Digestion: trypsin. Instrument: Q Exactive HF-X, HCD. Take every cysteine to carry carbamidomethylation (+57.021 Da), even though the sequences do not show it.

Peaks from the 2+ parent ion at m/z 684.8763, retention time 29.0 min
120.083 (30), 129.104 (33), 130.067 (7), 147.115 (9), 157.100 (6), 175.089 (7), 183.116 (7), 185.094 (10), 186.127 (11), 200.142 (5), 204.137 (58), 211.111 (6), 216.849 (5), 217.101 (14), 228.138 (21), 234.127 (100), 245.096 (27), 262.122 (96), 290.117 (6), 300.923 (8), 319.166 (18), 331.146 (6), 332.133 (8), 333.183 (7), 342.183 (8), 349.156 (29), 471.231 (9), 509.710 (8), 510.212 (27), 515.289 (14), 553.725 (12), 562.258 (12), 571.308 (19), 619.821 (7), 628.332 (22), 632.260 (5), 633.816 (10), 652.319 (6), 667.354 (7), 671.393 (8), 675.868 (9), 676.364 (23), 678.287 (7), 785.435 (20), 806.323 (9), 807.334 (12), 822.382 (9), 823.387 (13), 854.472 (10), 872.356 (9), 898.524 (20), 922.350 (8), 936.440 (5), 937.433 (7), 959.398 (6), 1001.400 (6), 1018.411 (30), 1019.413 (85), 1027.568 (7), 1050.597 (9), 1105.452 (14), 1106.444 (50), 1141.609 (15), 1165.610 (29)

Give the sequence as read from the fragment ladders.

The precursor appears at m/z 684.8763 with charge 2+; its neutral mass is 1367.738 Da.

Here is the y series, read from the C-terminus and starting from water plus a proton (19.018):
y1 147.115: +128.097 = K
y2 204.137: +57.022 = G
y3 319.166: +115.029 = D
y5 515.289: +196.123 = maybe P + V; order not shown
y6 671.393: +156.104 = R
y7 785.435: +114.042 = N
y8 898.524: +113.089 = L/I
y9 1027.568: +129.044 = E
y10 1141.609: +114.041 = N
Going from the last y ion to the whole peptide (MH+): 227.14 = maybe A + R, or L/I + N, or Q + V; order not shown

b ladder from the N-terminus, baseline proton = 1.007:
b2 228.138: +227.131 = maybe A + R, or L/I + N, or Q + V; order not shown
b3 342.183: +114.045 = N
b4 471.231: +129.048 = E
b? 1165.610: +694.379 = a gap that this step does not resolve
The whole peptide (MH+ - H2O) lies 185.12 above the last b ion, matching maybe G + K; order not shown

From these steps alone: [gap 227.131]NELNR[gap 196.123]DGK. I and L are not distinguished.

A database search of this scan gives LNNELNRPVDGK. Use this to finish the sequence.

227.131 = LN (calculated 227.127)
196.123 = PV (calculated 196.121)
Total: 1367.716 Da calculated, 1367.738 Da from the precursor.

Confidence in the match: 99%
Peak identities: y1-H2O at 129.10; y1 at 147.12; y2-H2O at 186.13; a2 at 200.14; y2 at 204.14; b2-NH3 at 211.11; b2 at 228.14; y3 at 319.17; b3 at 342.18; b4 at 471.23; y5 at 515.29; y10 2+ at 571.31; y11-NH3 2+ at 619.82; y11 2+ at 628.33; y6 at 671.39; precursor-H2O 2+ at 675.87; precursor-NH3 2+ at 676.36; y7 at 785.44; y8 at 898.52; y9 at 1027.57; y10 at 1141.61; b10 at 1165.61